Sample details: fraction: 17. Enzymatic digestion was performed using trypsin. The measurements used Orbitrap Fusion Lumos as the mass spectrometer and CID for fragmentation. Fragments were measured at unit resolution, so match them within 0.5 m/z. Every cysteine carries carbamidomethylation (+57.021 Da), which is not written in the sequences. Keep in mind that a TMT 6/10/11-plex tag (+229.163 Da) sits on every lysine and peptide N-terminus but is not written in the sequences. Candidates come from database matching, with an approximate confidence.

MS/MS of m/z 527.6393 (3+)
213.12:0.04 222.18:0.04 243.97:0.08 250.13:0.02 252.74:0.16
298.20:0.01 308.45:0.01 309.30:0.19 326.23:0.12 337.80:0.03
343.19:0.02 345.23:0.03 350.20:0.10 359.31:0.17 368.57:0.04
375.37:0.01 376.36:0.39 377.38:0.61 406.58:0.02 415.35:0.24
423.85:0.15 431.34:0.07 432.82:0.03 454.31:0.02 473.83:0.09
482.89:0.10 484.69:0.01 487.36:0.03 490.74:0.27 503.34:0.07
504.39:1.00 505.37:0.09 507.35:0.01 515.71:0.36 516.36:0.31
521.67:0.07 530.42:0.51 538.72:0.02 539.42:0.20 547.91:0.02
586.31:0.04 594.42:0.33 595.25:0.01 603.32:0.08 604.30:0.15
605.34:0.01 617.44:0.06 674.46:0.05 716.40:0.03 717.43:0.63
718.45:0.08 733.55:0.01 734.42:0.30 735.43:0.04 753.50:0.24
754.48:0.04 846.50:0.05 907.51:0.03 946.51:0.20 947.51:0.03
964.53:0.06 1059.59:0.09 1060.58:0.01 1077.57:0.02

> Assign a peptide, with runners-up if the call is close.
- SADTLW(+3.99)GIQK (highly likely, 90%)

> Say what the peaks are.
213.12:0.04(?) 222.18:0.04(?) 243.97:0.08(?) 250.13:0.02(?) 252.74:0.16(y2(2+))
298.20:0.01(?) 308.45:0.01(?) 309.30:0.19(y3(2+)) 326.23:0.12(?) 337.80:0.03(y4(2+))
343.19:0.02(?) 345.23:0.03(?) 350.20:0.10(b5-18(2+)) 359.31:0.17(b5(2+) or y1-17) 368.57:0.04(?)
375.37:0.01(?) 376.36:0.39(y1) 377.38:0.61(?) 406.58:0.02(?) 415.35:0.24(?)
423.85:0.15(?) 431.34:0.07(?) 432.82:0.03(y5(2+)) 454.31:0.02(b6(2+)) 473.83:0.09(b7-18(2+))
482.89:0.10(b7(2+)) 484.69:0.01(?) 487.36:0.03(y2-17) 490.74:0.27(?) 503.34:0.07(b3)
504.39:1.00(y2) 505.37:0.09(y2+i) 507.35:0.01(?) 515.71:0.36(?) 516.36:0.31(?)
521.67:0.07(?) 530.42:0.51(b8-18(2+)) 538.72:0.02(?) 539.42:0.20(b8(2+)) 547.91:0.02(?)
586.31:0.04(b4-18) 594.42:0.33(b9-18(2+)) 595.25:0.01(?) 603.32:0.08(b9(2+)) 604.30:0.15(b4)
605.34:0.01(b4+i) 617.44:0.06(y3) 674.46:0.05(y4) 716.40:0.03(?) 717.43:0.63(b5)
718.45:0.08(b5+i) 733.55:0.01(?) 734.42:0.30(?) 735.43:0.04(?) 753.50:0.24(?)
754.48:0.04(?) 846.50:0.05(?) 907.51:0.03(b6) 946.51:0.20(b7-18) 947.51:0.03(b7-18+i)
964.53:0.06(b7) 1059.59:0.09(b8-18) 1060.58:0.01(b8-18+i) 1077.57:0.02(b8)

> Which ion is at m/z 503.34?
m/z 503.34 corresponds to b3, i.e. the first 3 residues (SAD), charge 1+.

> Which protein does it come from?
L-lactate dehydrogenase A chain (LDHA, P00338), residues 319 to 328.